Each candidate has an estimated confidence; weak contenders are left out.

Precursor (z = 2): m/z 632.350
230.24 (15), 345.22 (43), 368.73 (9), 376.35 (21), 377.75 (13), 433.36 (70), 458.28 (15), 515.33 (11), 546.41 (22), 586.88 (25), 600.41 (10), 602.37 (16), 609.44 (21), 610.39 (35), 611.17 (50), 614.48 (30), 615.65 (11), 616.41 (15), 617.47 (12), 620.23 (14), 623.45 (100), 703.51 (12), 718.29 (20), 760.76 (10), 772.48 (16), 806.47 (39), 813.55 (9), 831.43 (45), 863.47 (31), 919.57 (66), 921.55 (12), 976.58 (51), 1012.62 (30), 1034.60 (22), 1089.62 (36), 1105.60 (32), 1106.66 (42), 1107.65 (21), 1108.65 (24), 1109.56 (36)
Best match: (tmt)-DLGTSC(cam)LIR
Est. probability: 0.99
Modifications: a TMT 6/10/11-plex tag on the N-terminus and carbamidomethylation on C6
Elemental formula: C50[13C]4H95N14[15N]O17S
Monoisotopic mass: 1262.6856 Da
Share of listed intensity explained: 38%
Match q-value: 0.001
Organism: Homo sapiens
Neutral mass: 1262.685 Da
Stretches of unproven order: none
Assignments: 345.22 [b1], 458.28 [b2], 515.33 [b3], 616.41 [b4], 623.45 [parent-H2O++], 703.51 [b5], 806.47 [y7], 863.47 [b6], 919.57 [y8], 976.58 [b7], 1089.62 [b8]

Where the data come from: In terms of species, the sample is from Homo sapiens. Conditions of this sample: run type: fraction series; strain: Jurkat; material: cells; health: T-cell acute lymphoblastic leukemia cell line; time: 4 hours; tmt channels: vehicle (DMSO) x3, ALV1 1 µM, ALV2 1 µM; fraction: 24. Proteolytic enzyme: trypsin. Acquisition details: instrument Orbitrap Fusion Lumos, fragmentation CID. MS2 resolution: low (0.5 m/z tolerance).